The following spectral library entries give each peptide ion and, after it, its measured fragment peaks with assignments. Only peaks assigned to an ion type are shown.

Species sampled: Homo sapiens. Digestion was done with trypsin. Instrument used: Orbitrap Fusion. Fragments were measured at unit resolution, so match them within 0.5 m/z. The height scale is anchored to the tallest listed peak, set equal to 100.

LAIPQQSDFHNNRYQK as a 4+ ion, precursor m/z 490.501
120.2 31 immonium F
129.1 66 y1-H2O+
147.1 35 y1+
157.2 79 a2+
185.1 100 b2+
257.2 19 y2-H2O+
298.2 16 b3+
554.0 87 y8++
611.8 20 y9++
655.0 41 y10++
708.3 18 y5+
719.0 42 y11++
822.5 41 y6+
831.4 19 y13++
Posterior probability: 0.99

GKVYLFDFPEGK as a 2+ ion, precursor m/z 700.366
120.3 27 immonium F
129.1 100 y1-H2O+
136.0 69 immonium Y
147.1 30 y1+
186.1 75 b2+
204.2 22 y2+
267.3 39 b3-H2O+
285.3 42 b3+
430.2 63 y4+
533.5 20 a5+
577.2 38 y5+
692.4 17 y6+
839.5 42 y7+
1115.6 37 y9+
1214.7 22 y10+
Posterior probability: 0.99

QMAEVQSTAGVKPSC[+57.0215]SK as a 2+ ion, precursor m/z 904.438
147.1 68 y1+
541.3 93 b5-H2O+
578.1 98 y5+
670.1 82 b6-NH3+
706.3 90 y6+
895.7 100 precursor-H2O++
975.4 56 a10+
1348.8 53 y13+
Posterior probability: 0.99

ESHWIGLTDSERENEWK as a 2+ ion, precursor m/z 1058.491
129.2 21 y1-H2O+
333.2 37 y2+
336.1 66 b3-H2O+
354.1 100 b3+
512.2 30 a4+
522.4 49 b4-H2O+
540.2 91 b4+
541.2 27 b4+ 13C
635.4 19 b5-H2O+
653.3 47 b5+
654.3 19 b5+ 13C
710.4 24 b6+
805.4 27 b7-H2O+
861.4 30 y6+
950.9 24 y15++
1049.8 77 precursor-H2O++
1192.6 20 y9+
1576.8 19 y13+
Posterior probability: 0.99